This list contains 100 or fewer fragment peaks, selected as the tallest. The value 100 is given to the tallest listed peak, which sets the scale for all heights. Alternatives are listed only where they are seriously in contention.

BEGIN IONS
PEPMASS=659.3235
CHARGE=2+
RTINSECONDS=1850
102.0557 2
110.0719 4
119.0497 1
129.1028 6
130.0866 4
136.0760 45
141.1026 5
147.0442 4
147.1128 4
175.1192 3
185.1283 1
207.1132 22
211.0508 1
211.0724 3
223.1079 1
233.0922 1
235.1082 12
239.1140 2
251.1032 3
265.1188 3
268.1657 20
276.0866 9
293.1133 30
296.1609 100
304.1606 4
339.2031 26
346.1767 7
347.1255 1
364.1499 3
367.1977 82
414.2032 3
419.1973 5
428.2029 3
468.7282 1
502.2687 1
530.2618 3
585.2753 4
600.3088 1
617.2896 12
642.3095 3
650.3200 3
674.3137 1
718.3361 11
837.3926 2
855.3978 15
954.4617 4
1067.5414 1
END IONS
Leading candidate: YSLVHTPSEER (prob. 99%)
Chemical formula: C57H88N16O20; Precursor error: -2.8 ppm; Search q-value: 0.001; From protein: Carbamoyl phosphate synthase large chain (carB2, Q181J2); Species: Clostridioides difficile; Neutral mass: 1316.632 Da; Order taken from the database: Y1-S2, P7-E9
Annotated peaks: 102.0557 is immonium E | 110.0719 is immonium H | 136.0760 is immonium Y | 175.1192 is y1 | 223.1079 is a2 | 233.0922 is b2-H2O | 251.1032 is b2 | 304.1606 is y2 | 346.1767 is b3-H2O | 419.1973 is y7-H2O^2 | 428.2029 is y7^2 | 468.7282 is y8-H2O^2 | 600.3088 is b5 | 617.2896 is y5 | 650.3200 is parent-H2O^2 | 718.3361 is y6 | 837.3926 is y7-H2O | 855.3978 is y7 | 954.4617 is y8 | 1067.5414 is y9

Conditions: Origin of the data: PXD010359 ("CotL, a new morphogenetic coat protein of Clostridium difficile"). The biological source of the sample is Clostridioides difficile 630. Digestion was done with trypsin. Spectra were acquired by HCD fragmentation; the instrument was Q Exactive HF.